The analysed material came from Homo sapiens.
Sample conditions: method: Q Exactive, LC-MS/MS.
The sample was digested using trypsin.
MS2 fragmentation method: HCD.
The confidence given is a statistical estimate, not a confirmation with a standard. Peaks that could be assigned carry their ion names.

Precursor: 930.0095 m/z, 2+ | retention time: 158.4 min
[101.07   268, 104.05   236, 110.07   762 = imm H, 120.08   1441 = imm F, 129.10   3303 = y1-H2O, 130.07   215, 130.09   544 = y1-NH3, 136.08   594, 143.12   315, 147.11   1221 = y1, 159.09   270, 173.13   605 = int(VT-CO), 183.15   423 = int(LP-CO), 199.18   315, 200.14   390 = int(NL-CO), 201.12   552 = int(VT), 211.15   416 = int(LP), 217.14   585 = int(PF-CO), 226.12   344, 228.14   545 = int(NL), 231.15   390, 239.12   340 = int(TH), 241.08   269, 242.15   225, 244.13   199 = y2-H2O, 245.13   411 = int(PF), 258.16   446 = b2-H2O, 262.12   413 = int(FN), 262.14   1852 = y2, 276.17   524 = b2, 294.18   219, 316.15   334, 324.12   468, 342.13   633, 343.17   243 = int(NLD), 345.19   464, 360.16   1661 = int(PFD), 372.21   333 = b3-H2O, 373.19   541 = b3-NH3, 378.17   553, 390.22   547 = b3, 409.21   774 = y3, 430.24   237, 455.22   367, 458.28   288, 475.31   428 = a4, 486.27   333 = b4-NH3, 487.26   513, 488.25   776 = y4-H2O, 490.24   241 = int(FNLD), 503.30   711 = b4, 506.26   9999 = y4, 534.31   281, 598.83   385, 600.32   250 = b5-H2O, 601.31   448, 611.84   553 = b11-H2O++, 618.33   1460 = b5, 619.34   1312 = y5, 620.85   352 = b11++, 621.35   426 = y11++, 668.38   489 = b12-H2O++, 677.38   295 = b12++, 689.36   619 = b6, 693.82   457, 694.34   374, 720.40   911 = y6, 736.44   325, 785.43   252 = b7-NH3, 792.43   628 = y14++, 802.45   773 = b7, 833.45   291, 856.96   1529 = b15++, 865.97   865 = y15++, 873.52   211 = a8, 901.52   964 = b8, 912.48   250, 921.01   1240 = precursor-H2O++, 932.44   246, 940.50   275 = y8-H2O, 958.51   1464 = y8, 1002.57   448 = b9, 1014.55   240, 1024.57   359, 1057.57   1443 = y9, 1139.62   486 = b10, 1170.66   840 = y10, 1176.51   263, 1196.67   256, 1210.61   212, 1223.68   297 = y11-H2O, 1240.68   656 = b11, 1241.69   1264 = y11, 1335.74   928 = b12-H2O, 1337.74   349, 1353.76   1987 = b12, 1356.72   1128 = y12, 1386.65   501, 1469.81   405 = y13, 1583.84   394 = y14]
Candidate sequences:
1) KFNLDALVTHTLPFDK (confident)
Modifications: none
Monoisotopic mass: 1857.9989 Da
Share of listed intensity explained: 82%
Organism: Homo sapiens
Order not fixed by the main ion series: none